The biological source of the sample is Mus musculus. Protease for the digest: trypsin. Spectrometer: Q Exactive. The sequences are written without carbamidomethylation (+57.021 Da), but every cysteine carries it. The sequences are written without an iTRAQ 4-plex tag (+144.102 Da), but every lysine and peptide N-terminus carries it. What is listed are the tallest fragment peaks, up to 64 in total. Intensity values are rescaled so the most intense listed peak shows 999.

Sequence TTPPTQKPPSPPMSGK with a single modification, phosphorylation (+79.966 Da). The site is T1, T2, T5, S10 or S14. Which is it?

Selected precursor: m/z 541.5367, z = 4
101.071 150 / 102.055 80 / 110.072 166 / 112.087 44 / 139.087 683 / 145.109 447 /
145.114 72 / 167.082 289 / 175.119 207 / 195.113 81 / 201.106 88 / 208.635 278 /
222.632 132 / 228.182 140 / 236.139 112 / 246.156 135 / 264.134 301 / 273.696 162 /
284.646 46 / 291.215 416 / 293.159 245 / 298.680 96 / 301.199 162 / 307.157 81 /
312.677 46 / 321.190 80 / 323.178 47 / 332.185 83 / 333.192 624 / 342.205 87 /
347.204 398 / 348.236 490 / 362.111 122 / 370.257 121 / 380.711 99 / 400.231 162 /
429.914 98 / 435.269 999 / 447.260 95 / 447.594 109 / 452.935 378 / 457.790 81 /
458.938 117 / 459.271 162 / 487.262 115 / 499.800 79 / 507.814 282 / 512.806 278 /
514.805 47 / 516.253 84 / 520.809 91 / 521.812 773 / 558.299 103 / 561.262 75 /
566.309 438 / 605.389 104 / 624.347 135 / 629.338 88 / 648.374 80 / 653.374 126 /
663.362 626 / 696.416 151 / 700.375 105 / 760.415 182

Putting the modification on S10 matches y3 at 435.269, y4 at 566.309 and y5 at 663.362; putting it on S14 does not. Ion evidence (b7^2 at 521.812 and y9^2 at 561.262) fits S10, not T5. Agreement with b2 at 347.204, b7^2 at 521.812 and y9^2 at 561.262 is found for S10 but not for T2. The modification sits at S10, so the peptide is TTPPTQKPPS[+79.9663]PPMSGK.

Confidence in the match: 0.95
Other possibilities: TTPPT[+79.9663]QKPPSPPMSGK 0.05
Fragment assignments (best match): 291.215 (y1); 348.236 (y2); 435.269 (y3); 566.309 (y4); 663.362 (y5); 332.185 (y5^2); 760.415 (y6); 380.711 (y6^2); 561.262 (y9^2); 246.156 (b1); 347.204 (b2); 521.812 (b7^2); 323.178 (y5-H2O^2); 648.374 (y10-H3PO4^2); 624.347 (b5-H2O); 512.806 (b7-H2O^2); 653.374 (b10-H3PO4^2); 195.113 (int PP); 362.111 (int PPS[+79.9663]); 370.257 (int KP); 696.416 (int PPTQK); 101.071 (Imm-Q); 145.109 (tag ion)